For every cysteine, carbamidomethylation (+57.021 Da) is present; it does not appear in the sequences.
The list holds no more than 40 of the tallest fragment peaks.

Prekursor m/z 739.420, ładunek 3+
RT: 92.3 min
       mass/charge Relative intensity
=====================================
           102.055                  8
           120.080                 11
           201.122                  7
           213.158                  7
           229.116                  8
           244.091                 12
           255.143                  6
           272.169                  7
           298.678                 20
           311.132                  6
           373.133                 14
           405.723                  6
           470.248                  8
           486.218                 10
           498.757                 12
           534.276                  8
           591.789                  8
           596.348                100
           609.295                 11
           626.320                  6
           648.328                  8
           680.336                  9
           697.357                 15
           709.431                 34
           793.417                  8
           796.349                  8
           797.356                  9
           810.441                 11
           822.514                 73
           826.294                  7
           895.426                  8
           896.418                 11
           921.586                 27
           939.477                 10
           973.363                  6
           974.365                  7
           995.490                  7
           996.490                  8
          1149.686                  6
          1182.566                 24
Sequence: QAQLNAALEGADLVIIPAGVPR
How sure: very high
Bond coverage: 11 of 21; Protein: Malate dehydrogenase (AXG93_3384s1160, A0A176WH29); Position in protein: 97-118; Taxon: Marchantia polymorpha; Measured neutral mass: 2215.238 Da; Cleavage: one end was not made by the enzyme; Residues the ladder does not order: Q1-A6, G10-A11, P17-V20, P21-R22
Peak assignments: 102.055 [imm. E], 201.122 [int. DL-CO], 213.158 [int. LV], 229.116 [int. DL], 244.091 [int. GAD], 255.143 [y2-NH3], 272.169 [y2], 298.678 [y6(2+)], 311.132 [b3-NH3], 373.133 [int. EGAD], 596.348 [y6], 609.295 [b6-NH3], 626.320 [b6], 680.336 [b7-NH3], 697.357 [b7], 709.431 [y7], 793.417 [b8-NH3], 810.441 [b8], 822.514 [y8], 921.586 [y9], 939.477 [b9], 1149.686 [y11], 1182.566 [b12]

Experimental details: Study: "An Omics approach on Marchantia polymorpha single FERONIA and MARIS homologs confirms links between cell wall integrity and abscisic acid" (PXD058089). The sample under study is from Marchantia polymorpha. Recorded for this sample: run type: fraction series; material: thallus with rhizoids; pooled conditions: Tak-1, Tak-2, Mpfer-1, Mpmri-1; extract: strong cation exchange fractionation; fraction: SCX fraction 5. Proteolysis was carried out with trypsin. Note that the data were acquired on Q Exactive Plus with HCD fragmentation.